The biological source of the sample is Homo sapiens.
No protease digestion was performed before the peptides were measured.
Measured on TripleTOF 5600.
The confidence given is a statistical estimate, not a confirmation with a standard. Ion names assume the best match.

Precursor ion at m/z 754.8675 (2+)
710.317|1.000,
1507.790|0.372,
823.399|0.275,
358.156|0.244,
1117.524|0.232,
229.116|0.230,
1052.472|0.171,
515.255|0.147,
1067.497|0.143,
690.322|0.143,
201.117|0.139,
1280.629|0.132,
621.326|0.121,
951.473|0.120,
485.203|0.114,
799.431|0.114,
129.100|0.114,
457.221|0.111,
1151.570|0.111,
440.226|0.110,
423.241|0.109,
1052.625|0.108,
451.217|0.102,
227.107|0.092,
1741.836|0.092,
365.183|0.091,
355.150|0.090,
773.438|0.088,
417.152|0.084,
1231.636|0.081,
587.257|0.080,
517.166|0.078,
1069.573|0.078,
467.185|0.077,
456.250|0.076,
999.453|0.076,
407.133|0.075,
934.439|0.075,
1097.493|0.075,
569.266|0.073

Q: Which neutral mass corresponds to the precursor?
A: 1507.720 Da, from (m/z − 1.00728) × 2.

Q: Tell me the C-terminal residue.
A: A, alanine.

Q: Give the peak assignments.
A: 227.107 = y2 +HA; 485.203 = y4 +EE; 710.317 = y6 +PQ; 823.399 = y7 +I; 951.473 = y8 +Q; 1052.472 = y9 +T; 1151.570 = y10 +V; 1280.629 = y11 +E; 229.116 = b2 +VE; 358.156 = b3 +E; 457.221 = b4 +V; 799.431 = b7 +TQI; 467.185 = y4-H2O; 934.439 = y8-NH3; 201.117 = a2

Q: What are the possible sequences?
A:
#1 VEEVTQIPQEEHA (0.99)

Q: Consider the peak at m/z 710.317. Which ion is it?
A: The annotation at m/z 710.317 is y6, which stands for the last 6 residues (PQEEHA), charge 1+.